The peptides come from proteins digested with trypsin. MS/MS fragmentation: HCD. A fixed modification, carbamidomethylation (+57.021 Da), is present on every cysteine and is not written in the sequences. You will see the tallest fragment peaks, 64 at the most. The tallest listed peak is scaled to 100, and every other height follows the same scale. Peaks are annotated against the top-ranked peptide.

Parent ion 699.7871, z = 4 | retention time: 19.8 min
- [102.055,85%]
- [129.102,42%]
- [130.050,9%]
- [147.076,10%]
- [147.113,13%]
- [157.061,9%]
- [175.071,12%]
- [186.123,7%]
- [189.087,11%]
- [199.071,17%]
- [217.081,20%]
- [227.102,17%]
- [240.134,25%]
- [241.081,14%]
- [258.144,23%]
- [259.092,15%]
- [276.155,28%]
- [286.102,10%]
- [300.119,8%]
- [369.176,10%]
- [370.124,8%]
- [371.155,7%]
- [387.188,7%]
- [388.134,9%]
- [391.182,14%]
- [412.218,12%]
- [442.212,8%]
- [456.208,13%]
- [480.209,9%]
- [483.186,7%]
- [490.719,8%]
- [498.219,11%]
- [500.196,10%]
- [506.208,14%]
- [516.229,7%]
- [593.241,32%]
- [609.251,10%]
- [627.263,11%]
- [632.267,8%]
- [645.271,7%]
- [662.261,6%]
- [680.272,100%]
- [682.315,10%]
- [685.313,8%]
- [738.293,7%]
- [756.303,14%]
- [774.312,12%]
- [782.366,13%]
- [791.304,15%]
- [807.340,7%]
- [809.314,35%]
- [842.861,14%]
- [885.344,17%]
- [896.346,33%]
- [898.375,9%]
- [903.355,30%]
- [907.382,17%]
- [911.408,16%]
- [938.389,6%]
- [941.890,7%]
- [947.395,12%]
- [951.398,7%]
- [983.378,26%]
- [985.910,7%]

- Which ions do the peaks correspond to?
  147.113: y1, 276.155: y2, 391.182: y3, 506.208: y4, 593.241: y5, 680.272: y6, 809.314: y7, 896.346: y8, 983.378: y9, 947.395: y18^2, 258.144: b2, 387.188: b3, 516.229: b4, 645.271: b5, 774.312: b6, 903.355: b7, 807.340: b14^2, 842.861: b15^2, 907.382: b16^2, 129.102: y1-H2O, 662.261: y6-H2O, 791.304: y7-H2O, 483.186: y9-H2O^2, 938.389: y18-H2O^2, 240.134: b2-H2O, 369.176: b3-H2O, 498.219: b4-H2O, 627.263: b5-H2O, 756.303: b6-H2O, 885.344: b7-H2O, 898.375: b16-H2O^2, 941.890: b17-H2O^2, 985.910: b18-NH3^2, 102.055: a1, 147.076: SS-CO internal, 157.061: SS-H2O internal, 175.071: SS internal, 186.123: GK internal, 189.087: ES-CO internal, 199.071: ES-H2O internal, 217.081: ES internal, 227.102: EP internal, 241.081: EE-H2O internal, 259.092: EE internal, 300.119: PSD internal, 370.124: EEE-H2O internal, 371.155: PSDA internal, 388.134: EEE internal, 412.218: PEGK internal, 500.196: PSDAE internal

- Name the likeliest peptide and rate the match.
  1. EKEEEEEPEGKPSDAESSESSDDEK (confidence 99%)

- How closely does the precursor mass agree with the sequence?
  Since the calculated m/z is 699.7889, the error works out to -2.6 ppm.

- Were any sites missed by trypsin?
  Missed sites: 1, after K2.

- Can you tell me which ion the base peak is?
  That peak, m/z 680.272, is y6: the last 6 residues (SSDDEK), charge 1+.